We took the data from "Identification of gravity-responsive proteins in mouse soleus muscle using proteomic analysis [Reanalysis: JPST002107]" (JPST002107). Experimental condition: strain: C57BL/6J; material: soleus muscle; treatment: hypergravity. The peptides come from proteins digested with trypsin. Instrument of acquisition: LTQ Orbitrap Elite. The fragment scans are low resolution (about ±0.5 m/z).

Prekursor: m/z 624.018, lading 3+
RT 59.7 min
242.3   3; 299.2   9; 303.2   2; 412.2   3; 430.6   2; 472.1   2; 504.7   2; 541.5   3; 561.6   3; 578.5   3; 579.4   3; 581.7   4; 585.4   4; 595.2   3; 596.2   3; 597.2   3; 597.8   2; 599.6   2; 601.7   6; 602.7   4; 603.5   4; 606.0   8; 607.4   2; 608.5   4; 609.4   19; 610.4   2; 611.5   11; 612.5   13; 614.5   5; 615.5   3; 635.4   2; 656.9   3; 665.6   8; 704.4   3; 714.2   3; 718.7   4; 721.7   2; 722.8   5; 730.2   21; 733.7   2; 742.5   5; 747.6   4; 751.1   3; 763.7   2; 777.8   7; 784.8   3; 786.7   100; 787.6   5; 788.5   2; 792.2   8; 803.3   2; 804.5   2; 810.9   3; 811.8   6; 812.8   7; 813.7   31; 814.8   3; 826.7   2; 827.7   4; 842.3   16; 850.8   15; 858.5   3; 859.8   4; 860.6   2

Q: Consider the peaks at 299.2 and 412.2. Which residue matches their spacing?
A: The peaks are 113.0 apart, matching leucine or isoleucine (L/I) with residue mass 113.1.

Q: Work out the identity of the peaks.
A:
303.2	y2
665.6	y11(2+)
730.2	y12(2+)
786.7	y13(2+)
850.8	y14(2+)
299.2	b2
412.2	b3
606.0	b10(2+)

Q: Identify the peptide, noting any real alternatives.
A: [Carbamidomethyl]-IQLELNQVKSEIDRK [0.85]

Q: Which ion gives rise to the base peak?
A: Peak at m/z 786.7, assigned y13(2+): the last 13 residues (LELNQVKSEIDRK), charge 2+.

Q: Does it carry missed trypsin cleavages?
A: Missed cleavage count: 2; located after K9 and R14.

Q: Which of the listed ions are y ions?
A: y2, y11, y12, y13 and y14.